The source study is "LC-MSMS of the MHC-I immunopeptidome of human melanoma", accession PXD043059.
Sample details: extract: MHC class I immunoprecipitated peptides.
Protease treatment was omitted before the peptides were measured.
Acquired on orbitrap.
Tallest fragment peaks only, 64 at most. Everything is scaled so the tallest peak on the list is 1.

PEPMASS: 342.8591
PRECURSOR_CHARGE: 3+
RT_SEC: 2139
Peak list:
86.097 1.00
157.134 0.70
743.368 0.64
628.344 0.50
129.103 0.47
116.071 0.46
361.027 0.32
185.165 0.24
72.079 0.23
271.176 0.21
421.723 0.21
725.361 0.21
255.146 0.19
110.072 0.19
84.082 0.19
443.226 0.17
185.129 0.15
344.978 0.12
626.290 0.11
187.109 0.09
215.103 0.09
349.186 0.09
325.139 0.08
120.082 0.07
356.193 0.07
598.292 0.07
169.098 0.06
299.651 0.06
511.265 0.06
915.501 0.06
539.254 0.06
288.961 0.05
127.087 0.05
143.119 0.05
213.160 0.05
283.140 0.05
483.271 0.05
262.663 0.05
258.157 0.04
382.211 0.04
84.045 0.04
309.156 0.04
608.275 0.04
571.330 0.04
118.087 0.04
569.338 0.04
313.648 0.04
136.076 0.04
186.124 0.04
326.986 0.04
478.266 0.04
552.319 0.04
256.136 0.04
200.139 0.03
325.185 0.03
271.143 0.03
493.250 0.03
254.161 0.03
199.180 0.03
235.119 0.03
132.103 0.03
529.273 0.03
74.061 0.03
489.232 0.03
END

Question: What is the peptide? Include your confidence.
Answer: ALVDGKSTHV
Match confidence: secure
Competing matches: n/a

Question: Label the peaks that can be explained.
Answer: Imm-V 72.079; Imm-T 74.061; Imm-K-NH3 84.082; Imm-L/I 86.097; Imm-H 110.072; y1 118.087; a2 157.134; b2 185.129; int(LV-CO) 185.165; int(GK) 186.124; int(VD-CO) 187.109; int(LV) 213.160; int(VD) 215.103; y2 255.146; y3 356.193; y8++ 421.723; y4 443.226; y9++ 478.266; y6 628.344; y7-H2O 725.361; y7 743.368

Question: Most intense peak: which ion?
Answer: The peak at m/z 86.097 comes from Imm-L/I, that is, the immonium ion of leucine or isoleucine.

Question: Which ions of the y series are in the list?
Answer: y1, y2, y3, y4, y6, y7, y8 and y9.

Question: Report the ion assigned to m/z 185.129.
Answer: m/z 185.129 is due to b2, that is, the first 2 residues (AL), charge 1+.

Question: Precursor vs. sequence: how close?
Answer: Expected m/z 342.8575; deviation +4.8 ppm.